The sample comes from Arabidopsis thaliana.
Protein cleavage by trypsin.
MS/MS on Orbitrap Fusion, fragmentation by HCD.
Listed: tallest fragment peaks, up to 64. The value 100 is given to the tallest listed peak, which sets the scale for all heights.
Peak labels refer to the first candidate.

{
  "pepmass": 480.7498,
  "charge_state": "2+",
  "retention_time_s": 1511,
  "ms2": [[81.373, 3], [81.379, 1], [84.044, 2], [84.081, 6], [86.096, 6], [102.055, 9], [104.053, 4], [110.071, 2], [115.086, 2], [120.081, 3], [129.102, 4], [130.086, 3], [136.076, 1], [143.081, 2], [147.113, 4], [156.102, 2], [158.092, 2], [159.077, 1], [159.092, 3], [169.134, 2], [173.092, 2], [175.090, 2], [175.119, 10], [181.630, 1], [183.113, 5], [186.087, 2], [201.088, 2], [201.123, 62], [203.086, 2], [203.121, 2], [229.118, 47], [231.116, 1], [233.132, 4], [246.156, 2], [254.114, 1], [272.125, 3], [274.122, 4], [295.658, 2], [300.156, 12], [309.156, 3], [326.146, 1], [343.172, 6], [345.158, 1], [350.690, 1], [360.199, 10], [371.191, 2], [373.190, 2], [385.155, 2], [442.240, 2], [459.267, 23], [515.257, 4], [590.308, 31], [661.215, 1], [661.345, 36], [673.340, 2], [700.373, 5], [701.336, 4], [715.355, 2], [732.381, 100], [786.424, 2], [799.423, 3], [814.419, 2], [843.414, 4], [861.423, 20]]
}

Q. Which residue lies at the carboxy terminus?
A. Arginine (R)

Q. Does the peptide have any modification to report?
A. The answer is no.

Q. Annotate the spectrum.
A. 84.044 Imm-E-H2O; 102.055 Imm-E; 104.053 Imm-M; 115.086 int AA-CO; 143.081 int AA; 158.092 y1-NH3; 173.092 int EA-CO; 175.090 int AM-CO; 175.119 y1; 186.087 int NA; 201.088 int EA; 201.123 a2; 203.086 int AM; 203.121 int MV-CO; 229.118 b2; 231.116 int MV; 246.156 y2; 254.114 int EAA-H2O; 272.125 int EAA; 274.122 int AAM; 295.658 y5 2+; 300.156 b3; 343.172 y3-NH3; 345.158 int MVN; 360.199 y3; 371.191 b4; 373.190 int AAMV; 442.240 y4-NH3; 459.267 y4; 590.308 y5; 661.345 y6; 732.381 y7; 843.414 y8-H2O; 861.423 y8

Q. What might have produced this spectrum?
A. VEAAMVNAR
Confidence: very high, 99%

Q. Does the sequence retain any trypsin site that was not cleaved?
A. No site was missed.

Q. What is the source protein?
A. NADH dehydrogenase [ubiquinone] iron-sulfur protein 1, mitochondrial (EMB1467, Q9FGI6), residues 449 to 457 (not unique: other genes encoding it, 5).